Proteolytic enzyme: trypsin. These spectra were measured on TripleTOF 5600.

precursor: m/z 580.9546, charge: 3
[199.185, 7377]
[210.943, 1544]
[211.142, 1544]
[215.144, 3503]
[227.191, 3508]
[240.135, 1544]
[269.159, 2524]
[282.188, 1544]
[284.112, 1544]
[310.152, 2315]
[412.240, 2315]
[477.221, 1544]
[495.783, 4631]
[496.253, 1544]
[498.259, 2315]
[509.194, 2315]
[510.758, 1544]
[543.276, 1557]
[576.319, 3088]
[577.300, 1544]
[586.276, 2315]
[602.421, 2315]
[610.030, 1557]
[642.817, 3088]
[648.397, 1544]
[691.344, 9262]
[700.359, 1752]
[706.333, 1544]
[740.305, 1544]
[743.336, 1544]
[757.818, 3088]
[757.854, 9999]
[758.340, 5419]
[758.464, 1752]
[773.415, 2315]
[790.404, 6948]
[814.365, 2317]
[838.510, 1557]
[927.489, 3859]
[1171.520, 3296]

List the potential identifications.
LIDDLEDHVDVTNSR
Conf.: 0.99

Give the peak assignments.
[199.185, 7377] [a_2+]
[210.943, 1544] [?]
[211.142, 1544] [?]
[215.144, 3503] [?]
[227.191, 3508] [?]
[240.135, 1544] [?]
[269.159, 2524] [?]
[282.188, 1544] [?]
[284.112, 1544] [?]
[310.152, 2315] [?]
[412.240, 2315] [?]
[477.221, 1544] [?]
[495.783, 4631] [?]
[496.253, 1544] [?]
[498.259, 2315] [?]
[509.194, 2315] [?]
[510.758, 1544] [?]
[543.276, 1557] [?]
[576.319, 3088] [y_5+]
[577.300, 1544] [?]
[586.276, 2315] [y_10++]
[602.421, 2315] [?]
[610.030, 1557] [?]
[642.817, 3088] [y_11++]
[648.397, 1544] [?]
[691.344, 9262] [y_6+]
[700.359, 1752] [y_12++]
[706.333, 1544] [?]
[740.305, 1544] [?]
[743.336, 1544] [?]
[757.818, 3088] [?]
[757.854, 9999] [y_13++]
[758.340, 5419] [?]
[758.464, 1752] [?]
[773.415, 2315] [y_7-NH3+]
[790.404, 6948] [y_7+]
[814.365, 2317] [b_7+]
[838.510, 1557] [?]
[927.489, 3859] [y_8+]
[1171.520, 3296] [y_10+]

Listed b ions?
b7.

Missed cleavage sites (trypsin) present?
No site was missed.